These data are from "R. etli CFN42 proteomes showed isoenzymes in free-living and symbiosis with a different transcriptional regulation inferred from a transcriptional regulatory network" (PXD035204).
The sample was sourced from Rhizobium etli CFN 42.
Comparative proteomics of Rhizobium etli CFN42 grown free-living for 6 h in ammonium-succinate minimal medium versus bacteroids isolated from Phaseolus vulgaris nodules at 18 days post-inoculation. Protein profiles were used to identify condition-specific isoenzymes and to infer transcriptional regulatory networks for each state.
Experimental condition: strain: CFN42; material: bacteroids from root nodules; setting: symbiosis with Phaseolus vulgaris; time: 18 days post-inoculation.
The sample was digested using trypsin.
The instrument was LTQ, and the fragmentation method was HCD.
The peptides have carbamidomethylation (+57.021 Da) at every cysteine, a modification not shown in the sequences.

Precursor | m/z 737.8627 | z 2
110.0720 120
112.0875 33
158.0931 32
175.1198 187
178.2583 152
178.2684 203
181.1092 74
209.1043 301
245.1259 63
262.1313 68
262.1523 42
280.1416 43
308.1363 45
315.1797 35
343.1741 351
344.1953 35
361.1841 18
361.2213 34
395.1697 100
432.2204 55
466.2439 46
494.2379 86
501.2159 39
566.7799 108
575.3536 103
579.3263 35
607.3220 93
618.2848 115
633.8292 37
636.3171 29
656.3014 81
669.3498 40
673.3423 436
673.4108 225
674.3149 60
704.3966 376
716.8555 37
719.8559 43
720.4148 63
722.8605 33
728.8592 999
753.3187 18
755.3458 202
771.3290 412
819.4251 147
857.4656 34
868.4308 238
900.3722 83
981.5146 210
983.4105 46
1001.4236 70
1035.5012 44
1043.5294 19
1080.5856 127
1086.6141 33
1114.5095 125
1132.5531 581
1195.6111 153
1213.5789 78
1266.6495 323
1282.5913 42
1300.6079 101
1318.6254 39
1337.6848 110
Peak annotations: 175.1198 y1 +R, 262.1523 y2 +S, 361.2213 y3 +V, 575.3536 y5 +TL, 704.3966 y6 +E, 819.4251 y7 +N[Deamidated], 1035.5012 y9 +SE, 1132.5531 y10 +P, 566.7799 y10(2+), 673.3423 y12(2+) +GR, 343.1741 b3 +EGR, 656.3014 b6 +PSE, 771.3290 b7 +N[Deamidated], 900.3722 b8 +E, 1001.4236 b9 +T, 501.2159 b9(2+), 1114.5095 b10 +L, 1213.5789 b11 +V, 1300.6079 b12 +S, 158.0931 y1-17, 245.1259 y2-17, 344.1953 y3-17, 636.3171 y11-17(2+), 753.3187 b7-18, 983.4105 b9-18, 1282.5913 b12-18, 315.1797 a3, 728.8592 precursor-18(2+), 112.0875 R-17 immonium
Top candidate: EGRPSEN[Deamidated]ETLVSR
Match probability: 0.99
Also possible: nothing close
Mods: deamidation on N7 | Chemical formula: C59H99N19O25 | Calculated mass: 1473.7060 Da | Matched intensity: 57% | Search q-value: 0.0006 | Species: Rhizobium etli | Observed mass: 1473.711 Da | Residues the ladder does not order: G2-R3, S5-E6